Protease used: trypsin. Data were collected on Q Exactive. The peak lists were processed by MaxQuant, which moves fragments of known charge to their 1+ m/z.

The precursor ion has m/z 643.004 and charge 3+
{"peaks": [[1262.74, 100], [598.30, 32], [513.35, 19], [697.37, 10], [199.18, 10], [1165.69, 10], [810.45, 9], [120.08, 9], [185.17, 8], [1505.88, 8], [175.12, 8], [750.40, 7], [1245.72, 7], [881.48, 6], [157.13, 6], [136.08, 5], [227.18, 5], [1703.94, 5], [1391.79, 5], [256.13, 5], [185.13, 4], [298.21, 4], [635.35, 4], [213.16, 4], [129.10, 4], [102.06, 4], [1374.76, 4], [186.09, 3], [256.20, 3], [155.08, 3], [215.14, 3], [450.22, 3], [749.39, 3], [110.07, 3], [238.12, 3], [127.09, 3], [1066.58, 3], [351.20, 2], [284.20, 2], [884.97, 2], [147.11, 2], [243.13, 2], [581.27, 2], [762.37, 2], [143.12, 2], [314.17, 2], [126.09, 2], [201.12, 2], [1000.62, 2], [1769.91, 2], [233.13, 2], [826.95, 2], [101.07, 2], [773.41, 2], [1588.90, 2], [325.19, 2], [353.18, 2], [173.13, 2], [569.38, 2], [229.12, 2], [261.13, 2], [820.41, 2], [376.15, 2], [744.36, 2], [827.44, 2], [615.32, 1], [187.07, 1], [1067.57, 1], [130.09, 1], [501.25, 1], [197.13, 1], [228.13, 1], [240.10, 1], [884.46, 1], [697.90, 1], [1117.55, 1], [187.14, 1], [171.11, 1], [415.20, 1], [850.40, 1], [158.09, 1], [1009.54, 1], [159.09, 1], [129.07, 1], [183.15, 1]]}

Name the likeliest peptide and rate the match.
#1 LVESADFVGQALVPYYR (almost certain, 99%)

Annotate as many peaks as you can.
101.07 imm Q; 102.06 imm E; 120.08 imm F; 136.08 imm Y; 158.09 y1-NH3; 175.12 y1; 185.17 a2; 213.16 b2; 284.20 int. ALV; 501.25 y3; 581.27 y4-NH3; 598.30 y4; 697.37 y5; 744.36 b7-H2O; 762.37 b7; 810.45 y6; 881.48 y7; 1009.54 y8; 1066.58 y9; 1117.55 b11

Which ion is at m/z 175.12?
That peak, m/z 175.12, is y1: the last residue (R), charge 1+.

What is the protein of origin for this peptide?
Uncharacterized protein (Tb09.211.1470, Q38E08), residues 231 to 247.

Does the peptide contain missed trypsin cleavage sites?
None were missed.